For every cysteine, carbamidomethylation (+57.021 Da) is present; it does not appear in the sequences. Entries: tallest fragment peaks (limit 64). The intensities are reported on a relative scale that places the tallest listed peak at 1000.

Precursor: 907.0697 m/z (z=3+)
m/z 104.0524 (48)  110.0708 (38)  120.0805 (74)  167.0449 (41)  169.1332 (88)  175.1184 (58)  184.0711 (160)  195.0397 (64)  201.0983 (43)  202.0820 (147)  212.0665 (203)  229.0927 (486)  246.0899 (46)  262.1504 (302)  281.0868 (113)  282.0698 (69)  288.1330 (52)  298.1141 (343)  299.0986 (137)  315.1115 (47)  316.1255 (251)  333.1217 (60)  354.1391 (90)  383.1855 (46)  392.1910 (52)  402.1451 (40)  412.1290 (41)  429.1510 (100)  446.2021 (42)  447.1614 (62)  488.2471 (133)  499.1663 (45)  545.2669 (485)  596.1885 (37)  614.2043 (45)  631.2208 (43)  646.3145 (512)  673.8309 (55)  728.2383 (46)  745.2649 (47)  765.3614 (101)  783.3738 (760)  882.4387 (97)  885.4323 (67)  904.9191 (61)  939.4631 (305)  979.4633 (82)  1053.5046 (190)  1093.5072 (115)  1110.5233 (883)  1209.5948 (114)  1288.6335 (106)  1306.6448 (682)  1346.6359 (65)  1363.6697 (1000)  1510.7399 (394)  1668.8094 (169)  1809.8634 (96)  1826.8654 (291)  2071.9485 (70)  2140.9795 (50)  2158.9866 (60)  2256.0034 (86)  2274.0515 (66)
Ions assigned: y1 +R at 175.1184, y2 +S at 262.1504, y4 +PE at 488.2471, y5 +G at 545.2669, y6 +T at 646.3145, y7 +H at 783.3738, y7^2+ at 392.1910, y8 +V at 882.4387, y9 +G at 939.4631, y10 +N at 1053.5046, y11 +G at 1110.5233, y12 +V at 1209.5948, y13 +P at 1306.6448, y14 +G at 1363.6697, y15 +F at 1510.7399, y17 +GT at 1668.8094, y18^2+ +T at 885.4323, y19 +G at 1826.8654, y20^2+ +M at 979.4633, y21 +N at 2071.9485, y22 +S at 2158.9866, b2 +NN at 229.0927, b3 +S at 316.1255, b4 +M at 447.1614, y7-H2O at 765.3614, y7-H2O^2+ at 383.1855, y11-NH3 at 1093.5072, y13-H2O at 1288.6335, y14-NH3 at 1346.6359, y14-NH3^2+ at 673.8309, y19-NH3 at 1809.8634, y22-H2O at 2140.9795, y23-NH3 at 2256.0034, b2-NH3 at 212.0665, b3-H2O at 298.1141, b3-NH3 at 299.0986, b4-H2O at 429.1510, b6-NH3 at 631.2208, b7-NH3 at 745.2649, a2 at 201.0983, a3 at 288.1330, internal NS-H2O at 184.0711, internal NS at 202.0820, internal MN at 246.0899, internal NSM-H2O at 315.1115, internal NSM at 333.1217, immonium M at 104.0524, immonium H at 110.0708, immonium F at 120.0805
First choice: NNSMNSNMGTGTFGPVGNGVHTGPESR (high)
Mods: none | Chemical formula: C109H171N37O41S2 | Precursor error: -0.1 ppm | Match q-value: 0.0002 | Measured neutral mass: 2718.187 Da | Order not shown by the fragments: G11-T12, P24-E25

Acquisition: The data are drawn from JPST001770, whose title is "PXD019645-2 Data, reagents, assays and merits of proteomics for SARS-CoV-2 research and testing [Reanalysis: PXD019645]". The proteins underwent trypsin digestion. The data come from Orbitrap Fusion Lumos.